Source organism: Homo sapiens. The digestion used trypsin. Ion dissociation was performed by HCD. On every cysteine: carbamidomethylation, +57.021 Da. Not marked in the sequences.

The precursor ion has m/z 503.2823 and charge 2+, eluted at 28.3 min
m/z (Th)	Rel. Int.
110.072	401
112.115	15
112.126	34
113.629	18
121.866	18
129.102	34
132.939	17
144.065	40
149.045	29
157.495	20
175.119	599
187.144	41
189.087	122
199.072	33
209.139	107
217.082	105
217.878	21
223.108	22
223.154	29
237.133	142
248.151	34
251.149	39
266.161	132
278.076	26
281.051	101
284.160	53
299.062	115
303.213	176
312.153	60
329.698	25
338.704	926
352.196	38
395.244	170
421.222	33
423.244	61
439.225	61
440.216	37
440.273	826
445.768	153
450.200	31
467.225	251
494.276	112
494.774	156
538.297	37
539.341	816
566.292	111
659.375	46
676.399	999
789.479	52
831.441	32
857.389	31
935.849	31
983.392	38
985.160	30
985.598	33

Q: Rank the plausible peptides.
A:
1. SQ[Deamidated]LHVHKR | confident

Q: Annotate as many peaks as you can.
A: 110.072 [imm(H)] | 175.119 [y1] | 189.087 [a2] | 199.072 [b2-H2O] | 209.139 [int(HV-CO)] | 217.082 [b2] | 223.154 [int(LH-CO)] | 237.133 [int(HV)] | 251.149 [int(LH)] | 266.161 [int(HK)] | 303.213 [y2] | 312.153 [b3-H2O] | 338.704 [y5²⁺] | 395.244 [y6²⁺] | 423.244 [y3-NH3] | 440.273 [y3] | 450.200 [b4-NH3] | 467.225 [b4] | 494.276 [parent-H2O²⁺] | 494.774 [parent-NH3²⁺] | 538.297 [a5] | 539.341 [y4] | 566.292 [b5] | 659.375 [y5-NH3] | 676.399 [y5] | 789.479 [y6] | 831.441 [b7]

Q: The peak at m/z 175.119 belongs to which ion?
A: m/z 175.119 represents y1, namely the last residue (R), charge 1+.

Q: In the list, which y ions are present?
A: y1, y2, y3, y4, y5 and y6.